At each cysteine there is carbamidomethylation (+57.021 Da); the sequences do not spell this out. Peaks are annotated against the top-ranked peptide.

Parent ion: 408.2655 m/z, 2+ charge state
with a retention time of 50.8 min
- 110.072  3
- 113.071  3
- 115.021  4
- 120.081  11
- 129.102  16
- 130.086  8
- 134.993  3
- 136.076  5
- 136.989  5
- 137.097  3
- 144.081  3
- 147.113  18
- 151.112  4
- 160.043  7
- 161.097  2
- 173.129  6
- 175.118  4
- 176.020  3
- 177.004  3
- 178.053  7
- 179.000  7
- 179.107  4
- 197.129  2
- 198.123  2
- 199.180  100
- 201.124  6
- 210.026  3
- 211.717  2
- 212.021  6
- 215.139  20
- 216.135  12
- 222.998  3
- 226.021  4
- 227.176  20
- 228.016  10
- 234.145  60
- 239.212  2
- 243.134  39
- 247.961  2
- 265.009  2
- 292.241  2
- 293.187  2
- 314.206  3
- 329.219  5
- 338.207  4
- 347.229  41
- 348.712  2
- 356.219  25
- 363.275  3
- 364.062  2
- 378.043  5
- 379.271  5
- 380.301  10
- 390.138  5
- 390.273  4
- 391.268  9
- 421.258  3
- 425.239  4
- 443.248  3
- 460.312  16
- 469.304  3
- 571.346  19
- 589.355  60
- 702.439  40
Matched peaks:
- 147.113: y1+
- 234.145: y2+
- 347.229: y3+
- 460.312: y4+
- 589.355: y5+
- 702.439: y6+
- 227.176: b2+
- 356.219: b3+
- 469.304: b4+
- 129.102: y1-H2O+
- 130.086: y1-NH3+
- 216.135: y2-H2O+
- 329.219: y3-H2O+
- 571.346: y5-H2O+
- 338.207: b3-H2O+
- 199.180: a2+
- 173.129: internal LS-CO
- 201.124: internal LS
- 215.139: internal LE-CO
- 243.134: internal LE
- 314.206: internal ILS
- 443.248: internal EILS
ID: LLEILSK - 0.90
Mods: none | Formula: C38H70N8O11 | Precursor error: +0.1 ppm

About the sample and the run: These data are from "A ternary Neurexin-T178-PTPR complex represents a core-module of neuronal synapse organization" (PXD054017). Species listed for the study: Mus musculus and Rattus norvegicus. The proteins underwent trypsin digestion.